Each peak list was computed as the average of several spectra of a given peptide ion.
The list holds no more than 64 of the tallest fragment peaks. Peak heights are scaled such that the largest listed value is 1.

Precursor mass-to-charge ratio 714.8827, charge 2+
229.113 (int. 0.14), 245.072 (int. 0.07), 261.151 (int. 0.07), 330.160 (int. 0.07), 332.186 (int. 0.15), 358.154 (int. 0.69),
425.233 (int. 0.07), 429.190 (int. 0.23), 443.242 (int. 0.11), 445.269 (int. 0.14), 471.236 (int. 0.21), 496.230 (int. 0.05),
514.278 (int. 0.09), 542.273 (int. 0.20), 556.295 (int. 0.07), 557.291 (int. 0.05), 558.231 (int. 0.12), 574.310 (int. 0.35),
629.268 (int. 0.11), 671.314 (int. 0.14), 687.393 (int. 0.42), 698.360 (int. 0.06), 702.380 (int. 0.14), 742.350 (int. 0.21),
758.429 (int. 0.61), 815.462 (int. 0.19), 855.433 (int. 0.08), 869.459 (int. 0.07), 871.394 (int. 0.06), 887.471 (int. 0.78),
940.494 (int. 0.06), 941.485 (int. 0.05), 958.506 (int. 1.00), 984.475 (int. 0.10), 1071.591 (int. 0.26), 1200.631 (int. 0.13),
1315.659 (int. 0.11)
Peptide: IDELAEAIEIANK (0.99)
Calculated mass: 1427.7508 Da; Backbone bonds with an ion: 11 of 12; Order not fixed by the main ion series: N12-K13
Annotated peaks: 958.506: y9; 887.471: y8; 358.154: b3; 758.429: y7; 687.393: y6; 574.310: y5; 1071.591: y10; 429.190: int(DELA); 471.236: b4; 742.350: b7; 542.273: b5; 332.186: y3; 445.269: y4; 671.314: b6; 229.113: b2; 1200.631: y11; 443.242: a4; 1315.659: y12; 984.475: b9; 514.278: a5; 855.433: b8; 245.072: int(DE); 261.151: y2; 556.295: y5-H2O; 869.459: y8-H2O; 330.160: a3; 940.494: y9-H2O; 557.291: y5-NH3; 941.485: y9-NH3

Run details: Derived from Zea mays. Fragmented using CID.